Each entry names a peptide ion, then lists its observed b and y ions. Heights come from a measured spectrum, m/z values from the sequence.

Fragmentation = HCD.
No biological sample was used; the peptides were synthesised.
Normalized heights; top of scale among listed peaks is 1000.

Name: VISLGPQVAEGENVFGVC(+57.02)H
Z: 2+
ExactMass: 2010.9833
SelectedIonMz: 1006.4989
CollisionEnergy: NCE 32
peak_mz: [156.077,213.160,300.192,316.107,472.197,619.266,771.854,832.377,1018.441,1147.484,1218.521,1317.589,1542.701,1599.722]
i: [570,420,520,850,580,710,390,340,530,490,1000,340,320,310]
ann: ["y1","b2","b3","y2","y4","y5","y14^2+","y7","y9","y10","y11","y12","y14","y15"]

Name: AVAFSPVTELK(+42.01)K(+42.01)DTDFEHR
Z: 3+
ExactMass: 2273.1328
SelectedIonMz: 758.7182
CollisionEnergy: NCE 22
peak_mz: [171.113,175.119,242.150,389.218,476.250,588.289,801.892,804.363,851.426,899.952,919.390,943.468,1015.546,1017.002,1052.521,1089.496]
i: [300,20,190,50,50,20,40,20,30,530,20,560,10,430,1000,20]
ann: ["b2","y1","b3","b4","b5","y4","y12^2+","y6","y13^2+","y14^2+","y7","y15^2+","b10","y16^2+","y17^2+","y8"]

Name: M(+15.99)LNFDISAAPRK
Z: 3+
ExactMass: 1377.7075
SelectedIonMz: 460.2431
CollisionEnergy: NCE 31
peak_mz: [147.113,200.637,236.156,261.127,271.674,303.214,315.190,371.732,375.170,400.267,429.246,471.304,502.780,522.238,542.341,559.801,616.343,629.373,637.265,742.457,750.349,837.381,857.484,1004.552]
i: [20,30,90,170,80,20,270,100,90,550,80,440,70,110,590,100,20,1000,260,140,30,10,160,30]
ann: ["y1","y3^2+","y4^2+","b2","y5^2+","y2","y6^2+","y7^2+","b3","y3","y8^2+","y4","y9^2+","b4","y5","y10^2+","y11^2+","y6","b5","y7","b6","b7","y8","y9"]